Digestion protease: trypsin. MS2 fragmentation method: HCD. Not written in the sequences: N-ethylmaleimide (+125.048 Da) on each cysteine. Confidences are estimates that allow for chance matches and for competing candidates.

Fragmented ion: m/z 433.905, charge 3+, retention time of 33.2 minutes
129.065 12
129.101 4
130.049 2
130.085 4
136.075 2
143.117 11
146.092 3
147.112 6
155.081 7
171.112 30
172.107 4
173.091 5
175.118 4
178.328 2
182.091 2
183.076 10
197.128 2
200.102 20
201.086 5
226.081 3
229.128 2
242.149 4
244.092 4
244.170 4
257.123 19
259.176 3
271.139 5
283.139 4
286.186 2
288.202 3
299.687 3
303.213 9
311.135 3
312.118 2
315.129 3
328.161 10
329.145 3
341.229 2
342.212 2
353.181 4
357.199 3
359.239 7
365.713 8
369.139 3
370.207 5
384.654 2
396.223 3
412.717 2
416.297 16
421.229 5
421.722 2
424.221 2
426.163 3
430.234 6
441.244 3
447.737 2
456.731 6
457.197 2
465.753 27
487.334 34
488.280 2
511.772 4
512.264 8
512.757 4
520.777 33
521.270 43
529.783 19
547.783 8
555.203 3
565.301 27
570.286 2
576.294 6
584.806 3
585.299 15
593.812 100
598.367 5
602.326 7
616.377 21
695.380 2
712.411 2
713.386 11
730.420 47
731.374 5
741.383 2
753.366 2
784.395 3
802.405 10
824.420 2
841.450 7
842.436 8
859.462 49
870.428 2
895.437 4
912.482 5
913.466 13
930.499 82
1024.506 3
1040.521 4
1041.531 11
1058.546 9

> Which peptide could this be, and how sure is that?
LGAQAENEALRK, 99%

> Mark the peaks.
y11 2+ 593.812, y8 930.499, y7 859.462, y6 730.420, y9-NH3 2+ 521.270, y4 487.334, y9-H2O 2+ 520.777, b2 171.112, y8 2+ 465.753, y10 2+ 565.301, y5 616.377, int(AQ) 200.102, y9 2+ 529.783, int(GAQ) 257.123, y3 416.297, y11-NH3 2+ 585.299, y8-NH3 913.466, int(GA) 129.065, a2 143.117, y6-NH3 713.386, y9-NH3 1041.531, int(GAQA) 328.161, int(AE-H2O) 183.076, y2 303.213, y7-NH3 842.436, y6 2+ 365.713, y7-H2O 841.450, y1 147.112, y7 2+ 430.234, y7-H2O 2+ 421.229, int(AE-CO) 173.091, y5-H2O 598.367, int(AQA) 271.139, y8-H2O 912.482, b4 370.207, int(AE) 201.086, y1-H2O 129.101, b3 242.149, int(EN) 244.092, y4 2+ 244.170, b4-NH3 353.181, y1-NH3 130.085, int(AQ-CO) 172.107, y5-H2O 2+ 299.687, y11-H2O 2+ 584.806, int(QAE) 329.145, b5 441.244, int(EN-H2O) 226.081, y6-NH3 2+ 357.199, int(AEN) 315.129, int(QAE-H2O) 311.135, b5-NH3 424.221, y2-NH3 286.186, b6 570.286, y6-H2O 712.411, int(ALR) 341.229, a4 342.212, y7-NH3 2+ 421.722

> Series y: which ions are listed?
y1, y2, y3, y4, y5, y6, y7, y8, y9, y10 and y11.